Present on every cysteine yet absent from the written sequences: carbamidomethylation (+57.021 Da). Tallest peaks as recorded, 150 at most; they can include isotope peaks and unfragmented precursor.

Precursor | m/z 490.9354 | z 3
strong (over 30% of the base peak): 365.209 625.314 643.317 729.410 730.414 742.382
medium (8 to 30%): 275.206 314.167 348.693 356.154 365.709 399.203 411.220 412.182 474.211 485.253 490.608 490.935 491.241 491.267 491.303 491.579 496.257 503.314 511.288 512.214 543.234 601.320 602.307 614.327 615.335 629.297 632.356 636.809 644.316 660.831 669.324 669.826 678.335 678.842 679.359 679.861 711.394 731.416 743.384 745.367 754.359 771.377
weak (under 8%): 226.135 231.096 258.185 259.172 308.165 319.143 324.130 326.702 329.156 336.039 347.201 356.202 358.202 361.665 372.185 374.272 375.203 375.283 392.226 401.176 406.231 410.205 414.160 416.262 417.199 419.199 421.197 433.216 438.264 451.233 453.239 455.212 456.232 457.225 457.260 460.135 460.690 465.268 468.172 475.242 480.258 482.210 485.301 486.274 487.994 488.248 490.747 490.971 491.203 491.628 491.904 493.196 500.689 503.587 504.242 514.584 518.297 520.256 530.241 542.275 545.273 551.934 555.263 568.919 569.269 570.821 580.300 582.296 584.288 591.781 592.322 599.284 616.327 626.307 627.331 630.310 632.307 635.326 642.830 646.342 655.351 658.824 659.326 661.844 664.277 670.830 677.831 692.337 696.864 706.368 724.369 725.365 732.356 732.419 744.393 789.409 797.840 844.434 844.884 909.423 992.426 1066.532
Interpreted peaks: 275.206 -> y2 +KK, 374.272 -> y3 +V, 503.314 -> y4 +E, 632.356 -> y5 +E, 729.410 -> y6 +P, 365.209 -> y6(2+), 679.359 -> y12(2+), 453.239 -> y12(3+), 643.317 -> b6, 742.382 -> b7 +V, 485.301 -> y4-H2O, 615.335 -> y5-NH3, 308.165 -> y5-NH3(2+), 711.394 -> y6-H2O, 356.202 -> y6-H2O(2+), 406.231 -> y7-NH3(2+), 627.331 -> y11-NH3(2+), 625.314 -> b6-H2O, 724.369 -> b7-H2O, 411.220 -> b8-H2O(2+), 485.253 -> precursor-NH3(3+), 490.935 -> precursor(3+), 455.212 -> internal-VPEE, 365.709 -> y6(2+) isotope, 644.316 -> b6 isotope, 679.861 -> y12(2+) isotope, 730.414 -> y6 isotope, 731.416 -> y6 2nd isotope, 732.419 -> y6 3rd isotope, 743.384 -> b7 isotope, 744.393 -> b7 2nd isotope
Plausible peptides:
#1 LSAHSFVPEEVKK: confident
Mods: none | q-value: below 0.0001 | Observed mass: 1469.784 Da | Order taken from the database: S2-F6

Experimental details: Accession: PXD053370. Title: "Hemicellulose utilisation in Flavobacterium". Source species: Flavobacterium sp. F52. Recorded for this sample: material: whole cells; medium: minimal A medium with glucose. The digestion used trypsin. Data were collected on Orbitrap Fusion.